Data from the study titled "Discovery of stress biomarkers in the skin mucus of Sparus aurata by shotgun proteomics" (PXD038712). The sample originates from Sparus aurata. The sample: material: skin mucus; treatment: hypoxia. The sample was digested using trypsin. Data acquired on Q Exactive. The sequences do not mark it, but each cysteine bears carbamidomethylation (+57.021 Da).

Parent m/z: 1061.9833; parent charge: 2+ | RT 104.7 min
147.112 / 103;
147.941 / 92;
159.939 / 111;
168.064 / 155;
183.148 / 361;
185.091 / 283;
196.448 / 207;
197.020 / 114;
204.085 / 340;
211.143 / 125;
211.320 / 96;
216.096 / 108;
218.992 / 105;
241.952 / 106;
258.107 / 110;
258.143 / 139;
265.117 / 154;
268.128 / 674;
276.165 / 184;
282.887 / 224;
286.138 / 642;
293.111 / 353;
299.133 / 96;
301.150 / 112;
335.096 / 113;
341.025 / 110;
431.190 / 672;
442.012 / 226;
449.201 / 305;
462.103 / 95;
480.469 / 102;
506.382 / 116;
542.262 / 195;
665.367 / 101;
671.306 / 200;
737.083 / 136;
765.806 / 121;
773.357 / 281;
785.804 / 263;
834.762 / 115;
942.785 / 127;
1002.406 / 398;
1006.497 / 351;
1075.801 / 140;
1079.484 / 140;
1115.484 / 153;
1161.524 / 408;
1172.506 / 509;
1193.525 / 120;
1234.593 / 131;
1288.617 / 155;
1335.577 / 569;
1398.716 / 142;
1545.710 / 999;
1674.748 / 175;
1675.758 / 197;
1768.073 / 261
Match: [+42.0106]-AATYEPIYGLSEDEHETR
Certainty: 99%
Molecular formula: C92H135N23O35; Precursor mass error: +1.4 ppm; Bond coverage: 11 of 17; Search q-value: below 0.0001; Protein's organism: Sparus aurata; Order not shown by the fragments: A1-A2, P6-I7, S11-D13, H15-E16, T17-R18
Peak annotations: 183.148 internal PI-CO; 185.091 b(2); 211.143 internal PI; 258.143 a(3); 265.117 internal TY; 268.128 b(3)-H2O; 276.165 y(2); 286.138 b(3); 293.111 internal YE; 431.190 b(4)-H2O; 449.201 b(4); 542.262 y(4); 671.306 y(5); 773.357 y(13)²⁺; 1002.406 y(8); 1115.484 y(9); 1172.506 y(10); 1335.577 y(11); 1545.710 y(13); 1674.748 y(14); 1675.758 y(14) isotope